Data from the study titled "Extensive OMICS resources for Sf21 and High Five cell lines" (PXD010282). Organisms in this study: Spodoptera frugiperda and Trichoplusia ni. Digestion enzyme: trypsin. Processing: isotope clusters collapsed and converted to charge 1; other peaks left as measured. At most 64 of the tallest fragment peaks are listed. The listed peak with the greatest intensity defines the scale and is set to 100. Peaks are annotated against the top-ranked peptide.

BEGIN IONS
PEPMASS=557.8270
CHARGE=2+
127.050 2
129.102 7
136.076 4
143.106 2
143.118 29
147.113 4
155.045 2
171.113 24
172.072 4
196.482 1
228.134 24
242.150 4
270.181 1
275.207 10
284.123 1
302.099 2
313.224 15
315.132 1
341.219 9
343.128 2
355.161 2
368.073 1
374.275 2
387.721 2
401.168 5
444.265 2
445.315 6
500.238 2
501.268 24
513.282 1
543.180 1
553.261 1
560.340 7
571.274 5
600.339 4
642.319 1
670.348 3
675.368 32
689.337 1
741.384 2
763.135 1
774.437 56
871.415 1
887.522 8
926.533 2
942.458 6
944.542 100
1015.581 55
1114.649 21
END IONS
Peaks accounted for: 147.113 y1, 275.207 y2, 374.275 y3, 445.315 y4, 560.340 y5, 675.368 y6, 774.437 y7, 387.721 y7^2+, 887.522 y8, 444.265 y8^2+, 944.542 y9, 1015.581 y10, 171.113 b2, 228.134 b3, 341.219 b4, 670.348 b7, 741.384 b8, 129.102 y1-H2O, 926.533 y9-H2O, 143.118 a2, 313.224 a4, 1114.649 precursor, 242.150 int AGL, 270.181 int GLV, 302.099 int DDA, 401.168 int VDDA
Sequence: VAGLVDDAVKK (high)
Modifications: none
Calculated monoisotopic mass: 1113.6394 Da
Explained intensity: 86%
Cleavages seen: 10 of 10
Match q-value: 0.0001
Source protein: Succinate-semialdehyde dehydrogenase, mitochondrial (LOC113497954, A0A7E5VZ48)
Organism: Trichoplusia ni
Order not shown by the fragments: none